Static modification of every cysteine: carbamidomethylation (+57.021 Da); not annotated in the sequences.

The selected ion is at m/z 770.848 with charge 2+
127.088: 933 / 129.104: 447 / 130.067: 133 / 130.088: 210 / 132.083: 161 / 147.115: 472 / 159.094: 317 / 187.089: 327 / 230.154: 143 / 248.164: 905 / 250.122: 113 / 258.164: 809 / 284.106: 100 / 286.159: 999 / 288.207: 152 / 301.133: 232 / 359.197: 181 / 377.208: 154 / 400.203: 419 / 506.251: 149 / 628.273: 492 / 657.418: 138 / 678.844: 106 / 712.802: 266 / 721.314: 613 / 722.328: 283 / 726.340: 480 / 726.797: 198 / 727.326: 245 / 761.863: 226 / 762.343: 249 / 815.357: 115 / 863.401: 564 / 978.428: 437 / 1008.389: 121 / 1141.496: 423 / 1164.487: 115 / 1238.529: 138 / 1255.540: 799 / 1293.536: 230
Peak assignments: 147.115 y1 | 248.164 y2 | 377.208 y3 | 506.251 y4 | 726.340 y6 | 863.401 y7 | 978.428 y8 | 1141.496 y9 | 1255.540 y10 | 628.273 y10²⁺ | 721.314 y11²⁺ | 286.159 b2 | 400.203 b3 | 815.357 b6 | 1164.487 b9 | 1293.536 b10 | 129.104 y1-H2O | 130.088 y1-NH3 | 230.154 y2-H2O | 359.197 y3-H2O | 712.802 y11-NH3²⁺ | 258.164 a2 | 762.343 precursor-NH3²⁺ | 301.133 internal-WN | 159.094 imm W
Assignment: VWNYDHGYEETK
Confidence in the match: 99%
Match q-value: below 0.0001
Order not shown by the fragments: G7-Y8

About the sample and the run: Proteins were digested with trypsin. Peptides were fragmented with HCD and the spectra were recorded on Q Exactive HF-X.